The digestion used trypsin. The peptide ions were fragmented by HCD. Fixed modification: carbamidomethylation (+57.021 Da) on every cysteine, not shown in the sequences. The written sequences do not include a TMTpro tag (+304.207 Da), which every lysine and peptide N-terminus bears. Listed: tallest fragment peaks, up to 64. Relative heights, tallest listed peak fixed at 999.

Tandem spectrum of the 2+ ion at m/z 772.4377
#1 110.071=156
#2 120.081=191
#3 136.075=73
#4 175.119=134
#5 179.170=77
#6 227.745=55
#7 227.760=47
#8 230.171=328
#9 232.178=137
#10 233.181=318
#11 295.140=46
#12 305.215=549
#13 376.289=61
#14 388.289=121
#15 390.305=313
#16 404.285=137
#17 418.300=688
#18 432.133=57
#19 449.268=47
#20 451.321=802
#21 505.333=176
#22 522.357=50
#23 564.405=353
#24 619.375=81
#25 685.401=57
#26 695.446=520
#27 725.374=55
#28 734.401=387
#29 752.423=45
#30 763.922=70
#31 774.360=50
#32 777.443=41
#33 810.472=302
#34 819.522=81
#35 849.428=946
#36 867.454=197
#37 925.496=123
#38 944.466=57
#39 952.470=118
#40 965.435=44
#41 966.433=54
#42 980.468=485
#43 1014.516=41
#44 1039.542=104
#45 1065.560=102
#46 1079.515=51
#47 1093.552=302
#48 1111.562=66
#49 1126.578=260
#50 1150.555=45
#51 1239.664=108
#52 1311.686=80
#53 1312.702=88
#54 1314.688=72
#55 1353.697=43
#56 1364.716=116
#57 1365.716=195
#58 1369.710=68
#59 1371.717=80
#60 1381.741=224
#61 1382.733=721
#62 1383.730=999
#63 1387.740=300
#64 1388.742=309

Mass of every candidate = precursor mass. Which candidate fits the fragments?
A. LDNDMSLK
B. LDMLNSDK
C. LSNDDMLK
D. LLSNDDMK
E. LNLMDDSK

C = LSNDDMLK. The b and y ion matches total 6 for A, 5 for B, 14 for C, 4 for D and 4 for E.

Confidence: almost certain
Assignments:
ion	m/z
b5	849.428
y1	451.321
b1	418.300
cleaved tag	305.215
y3	695.446
b6	980.468
b4	734.401
y2	564.405
a1	390.305
y4	810.472
b7	1093.552
y7	1126.578
b2	505.333
y5	925.496
a6	952.470
y6	1039.542
a7	1065.560
b3	619.375
prec-NH3^2	763.922